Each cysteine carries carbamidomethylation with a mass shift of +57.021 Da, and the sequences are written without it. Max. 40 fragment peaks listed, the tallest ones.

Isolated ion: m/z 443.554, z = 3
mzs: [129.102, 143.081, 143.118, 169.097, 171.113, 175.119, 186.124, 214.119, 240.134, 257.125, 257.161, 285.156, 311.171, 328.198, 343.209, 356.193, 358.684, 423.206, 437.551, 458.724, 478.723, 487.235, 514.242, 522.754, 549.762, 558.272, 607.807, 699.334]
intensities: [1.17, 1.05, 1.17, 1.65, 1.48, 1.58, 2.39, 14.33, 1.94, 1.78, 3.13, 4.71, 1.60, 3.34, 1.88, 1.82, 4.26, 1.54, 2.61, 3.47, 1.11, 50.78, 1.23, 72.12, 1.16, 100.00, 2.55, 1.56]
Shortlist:
  GGVAAGAEGCRPAR	99%
Elemental formula: C52H89N21O18S; Monoisotopic mass: 1327.6415 Da; Backbone bonds with an ion: 9 of 13; Neutral mass: 1327.640 Da; Stretches of unproven order: G9-R11, P12-A13
Matched peaks:
558.272 y11^2
522.754 y10^2
487.235 y9^2
214.119 b3
285.156 b4
358.684 y6^2
458.724 y8^2
328.198 a5
257.161 a4
437.551 prec-H2O^3
607.807 y12^2
186.124 a3
343.209 y3
356.193 b5
169.097 internal-PA
175.119 y1
699.334 y6-NH3
423.206 y7^2
171.113 internal-VA
514.242 y10-NH3^2
143.118 internal-VA-CO
549.762 y11-NH3^2
478.723 y9-NH3^2
143.081 internal-AA

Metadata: Experimental condition: run type: standard. How were the ions fragmented? By HCD. The peptides are synthetic standards.